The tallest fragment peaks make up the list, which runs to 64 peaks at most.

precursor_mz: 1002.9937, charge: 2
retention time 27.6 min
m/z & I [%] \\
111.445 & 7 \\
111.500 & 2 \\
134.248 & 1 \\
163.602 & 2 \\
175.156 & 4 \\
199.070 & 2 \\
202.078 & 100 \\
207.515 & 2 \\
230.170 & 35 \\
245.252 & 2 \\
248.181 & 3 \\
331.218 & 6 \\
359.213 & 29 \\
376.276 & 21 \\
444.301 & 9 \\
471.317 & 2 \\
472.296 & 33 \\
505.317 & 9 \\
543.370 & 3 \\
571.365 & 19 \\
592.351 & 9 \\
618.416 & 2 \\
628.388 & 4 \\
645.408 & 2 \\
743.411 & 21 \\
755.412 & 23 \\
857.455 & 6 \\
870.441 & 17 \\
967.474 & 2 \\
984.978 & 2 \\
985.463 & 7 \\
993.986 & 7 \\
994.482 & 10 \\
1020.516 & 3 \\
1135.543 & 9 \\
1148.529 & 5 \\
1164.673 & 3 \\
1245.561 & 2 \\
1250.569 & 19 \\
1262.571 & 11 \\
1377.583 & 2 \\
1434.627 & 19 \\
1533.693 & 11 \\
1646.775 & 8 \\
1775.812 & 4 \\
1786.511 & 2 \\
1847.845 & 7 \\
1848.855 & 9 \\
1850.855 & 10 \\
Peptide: (tmt)-EIVGDNYDDYSEK(tmt), probability 0.99
Modified residues: a TMT 6/10/11-plex tag on the N-terminus and a TMT 6/10/11-plex tag on K13 | Precursor error: -0.1 ppm | Matched intensity: 67% | Cleavages seen: 12 of 12
Annotated peaks: cleaved tag at 230.170, a_1 at 331.218, b_1 at 359.213, y_1 at 376.276, a_2 at 444.301, b_2 at 472.296, y_2 at 505.317, a_3 at 543.370, b_3 at 571.365, y_3 at 592.351, b_4 at 628.388, b_5 at 743.411, y_4 at 755.412, b_6 at 857.455, y_5 at 870.441, y_6 at 985.463, parent-H2O^2+ at 993.986, parent-NH3^2+ at 994.482, b_7 at 1020.516, b_8 at 1135.543, y_7 at 1148.529, b_9 at 1250.569, y_8 at 1262.571, y_9 at 1377.583, y_10 at 1434.627, y_11 at 1533.693, y_12 at 1646.775

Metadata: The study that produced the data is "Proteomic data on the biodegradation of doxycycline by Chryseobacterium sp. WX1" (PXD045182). The sample originates from Chryseobacterium sp. P567. Conditions of this sample: strain: WX1; material: cells; time: 24 h; medium: doxycycline degradation medium. The proteins underwent trypsin digestion. The peptide ions were fragmented by HCD; the mass spectrometer was Orbitrap Exploris 480.